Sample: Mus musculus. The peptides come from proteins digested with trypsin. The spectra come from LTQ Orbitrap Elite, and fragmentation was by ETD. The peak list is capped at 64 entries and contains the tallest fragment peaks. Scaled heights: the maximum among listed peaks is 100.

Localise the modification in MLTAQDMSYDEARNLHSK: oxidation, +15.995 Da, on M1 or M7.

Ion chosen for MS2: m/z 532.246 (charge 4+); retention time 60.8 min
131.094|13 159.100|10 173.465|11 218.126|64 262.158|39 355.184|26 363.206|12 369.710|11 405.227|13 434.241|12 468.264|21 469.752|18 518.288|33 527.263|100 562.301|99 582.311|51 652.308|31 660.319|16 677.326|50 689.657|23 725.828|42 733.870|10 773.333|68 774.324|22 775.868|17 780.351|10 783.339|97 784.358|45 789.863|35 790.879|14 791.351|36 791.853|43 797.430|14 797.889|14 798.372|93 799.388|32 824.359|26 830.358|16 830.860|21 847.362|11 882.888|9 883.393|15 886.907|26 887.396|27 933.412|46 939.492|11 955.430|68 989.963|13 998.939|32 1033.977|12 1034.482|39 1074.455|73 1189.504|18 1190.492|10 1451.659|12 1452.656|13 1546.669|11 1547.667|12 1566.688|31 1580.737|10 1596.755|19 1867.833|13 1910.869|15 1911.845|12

The modification must be on M7, not on M1, to fit c5 at 562.301, c6 at 677.326 and z13^2 at 783.339. The modification is on M7: MLTAQDM(ox)SYDEARNLHSK.

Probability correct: 0.99
What each peak is: 131.094 is z1, 218.126 is z2, 262.158 is c2, 355.184 is z3, 363.206 is c3, 369.710 is z6^2, 405.227 is z7^2, 434.241 is c4, 468.264 is z4, 469.752 is z8^2, 527.263 is z9^2, 562.301 is c5, 582.311 is z5, 652.308 is z11^2, 677.326 is c6, 725.828 is z12^2, 773.333 is c13^2, 783.339 is z13^2, 824.359 is c7, 830.358 is c14^2, 830.860 is c14^2+i, 847.362 is z14^2, 882.888 is z15^2, 883.393 is z15^2+i, 886.907 is c15^2, 933.412 is z16^2, 955.430 is c16^2, 989.963 is z17^2, 998.939 is c17^2, 1074.455 is c9, 1451.659 is z12+H, 1452.656 is z12+H+i, 1566.688 is z13+H